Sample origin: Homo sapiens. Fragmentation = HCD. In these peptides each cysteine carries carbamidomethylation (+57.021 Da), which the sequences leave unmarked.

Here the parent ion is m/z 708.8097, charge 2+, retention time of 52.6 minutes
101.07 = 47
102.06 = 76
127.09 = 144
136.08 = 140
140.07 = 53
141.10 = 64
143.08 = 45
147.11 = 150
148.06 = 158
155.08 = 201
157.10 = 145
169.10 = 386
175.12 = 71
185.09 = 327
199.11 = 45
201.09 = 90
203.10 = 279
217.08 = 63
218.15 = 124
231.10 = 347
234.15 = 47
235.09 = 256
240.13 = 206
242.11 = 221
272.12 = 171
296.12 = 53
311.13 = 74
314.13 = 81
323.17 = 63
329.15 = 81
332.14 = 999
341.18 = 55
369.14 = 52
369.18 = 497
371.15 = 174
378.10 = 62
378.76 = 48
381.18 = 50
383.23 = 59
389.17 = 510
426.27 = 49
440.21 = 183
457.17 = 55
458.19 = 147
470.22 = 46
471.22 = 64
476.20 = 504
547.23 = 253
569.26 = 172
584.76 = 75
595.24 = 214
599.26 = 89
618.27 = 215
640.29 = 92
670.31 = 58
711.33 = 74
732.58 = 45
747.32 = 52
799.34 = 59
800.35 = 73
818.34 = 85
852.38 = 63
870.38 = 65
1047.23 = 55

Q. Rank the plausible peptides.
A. TEPAAEAEAASGPSE, probability 0.99

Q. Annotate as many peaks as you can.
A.
102.06 E immonium
127.09 internal GP-CO
141.10 internal PA-CO
143.08 internal AA
148.06 y(1)
155.08 internal GP
157.10 internal PS-CO
169.10 internal PA
185.09 internal PS
201.09 internal AE
203.10 a(2)
217.08 y(2)-H2O
231.10 b(2)
235.09 y(2)
240.13 internal PAA
242.11 internal SGP
272.12 internal AAE
314.13 y(3)-H2O
329.15 internal SGPS
332.14 y(3)
369.18 internal EPAA
371.15 y(4)-H2O
381.18 b(4)-H2O
389.17 y(4)
440.21 internal PAAEA
458.19 y(5)-H2O
470.22 b(5)
476.20 y(5)
547.23 y(6)
569.26 internal PAAEAE
599.26 b(6)
618.27 y(7)
670.31 b(7)
747.32 y(8)
799.34 b(8)
800.35 y(9)-H2O
818.34 y(9)
852.38 b(9)-H2O
870.38 b(9)

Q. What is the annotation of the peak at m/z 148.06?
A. Ion y(1) is the peak at m/z 148.06: the last residue (E), charge 1+.

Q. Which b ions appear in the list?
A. b2, b5, b6, b7, b8 and b9.